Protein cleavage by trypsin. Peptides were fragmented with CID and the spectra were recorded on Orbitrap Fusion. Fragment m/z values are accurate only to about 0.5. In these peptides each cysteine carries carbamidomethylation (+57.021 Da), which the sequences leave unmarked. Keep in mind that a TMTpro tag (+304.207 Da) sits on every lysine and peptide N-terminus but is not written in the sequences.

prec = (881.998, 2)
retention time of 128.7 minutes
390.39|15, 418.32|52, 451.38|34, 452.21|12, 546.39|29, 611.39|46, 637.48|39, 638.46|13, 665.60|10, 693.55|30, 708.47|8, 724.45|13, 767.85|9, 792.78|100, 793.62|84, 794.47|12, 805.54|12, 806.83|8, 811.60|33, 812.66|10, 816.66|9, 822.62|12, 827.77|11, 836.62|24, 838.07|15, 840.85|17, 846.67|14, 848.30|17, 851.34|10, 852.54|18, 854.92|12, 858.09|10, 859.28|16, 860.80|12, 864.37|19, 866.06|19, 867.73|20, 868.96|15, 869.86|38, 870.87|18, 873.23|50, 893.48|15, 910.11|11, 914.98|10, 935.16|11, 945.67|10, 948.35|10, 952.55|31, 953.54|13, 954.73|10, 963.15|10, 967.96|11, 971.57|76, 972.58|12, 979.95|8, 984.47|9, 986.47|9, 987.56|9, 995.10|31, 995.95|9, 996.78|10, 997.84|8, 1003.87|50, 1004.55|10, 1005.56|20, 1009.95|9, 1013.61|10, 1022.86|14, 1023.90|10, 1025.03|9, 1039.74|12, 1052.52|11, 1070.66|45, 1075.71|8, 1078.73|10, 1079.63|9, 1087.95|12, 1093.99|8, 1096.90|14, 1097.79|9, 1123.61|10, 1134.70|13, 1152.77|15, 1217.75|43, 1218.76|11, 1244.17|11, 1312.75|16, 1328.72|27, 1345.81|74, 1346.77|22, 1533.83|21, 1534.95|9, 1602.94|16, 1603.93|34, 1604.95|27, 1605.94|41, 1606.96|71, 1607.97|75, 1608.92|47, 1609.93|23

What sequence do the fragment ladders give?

The precursor, m/z 881.998 with charge state 2+, has neutral mass 1761.981 Da.

y series | from C-terminus | start H2O + H+ (19.018):
y1 451.38: +432.36 = K(+304.21)
y2 611.39: +160.01 = C(+57.02)
y3 724.45: +113.06 = L/I
y4 811.60: +87.15 = S
y5 971.57: +159.97 = C(+57.02)
y6 1070.66: +99.09 = V
y7 1217.75: +147.09 = F
y8 1345.81: +128.06 = Q
Gap between the last y ion and the whole peptide (MH+): 417.18 = L/I with the terminal +304.21

Stepping through the b ions from the N-terminus, beginning from a proton (1.007):
b1 418.32: +417.31 = L/I with the terminal +304.21
b2 546.39: +128.07 = Q
b3 693.55: +147.16 = F
b5 952.55: +259.00 = a gap that may be C(+57.02) + V, or M + Q (this step gives no order)
b6 1039.74: +87.19 = S
b7 1152.77: +113.03 = L/I
b8 1312.75: +159.98 = C(+57.02)
From the last b ion to the whole peptide (MH+ - H2O): 432.23 = K(+304.21)

The peptide matched here is IQFVCSLCK; its mass is calculated as 1761.977 Da. These steps cannot tell L from I.

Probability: 0.99
Peak identities: 451.38: y1; 611.39: y2; 724.45: y3; 811.60: y4; 971.57: y5; 1070.66: y6; 1217.75: y7; 1345.81: y8; 418.32: b1; 546.39: b2; 693.55: b3; 952.55: b5; 1039.74: b6; 1152.77: b7; 1312.75: b8; 1328.72: y8-NH3; 1134.70: b7-H2O; 390.39: a1; 665.60: a3; 873.23: p-H2O++; 452.21: y1 13C; 812.66: y4 13C; 972.58: y5 13C; 1218.76: y7 13C; 1346.77: y8 13C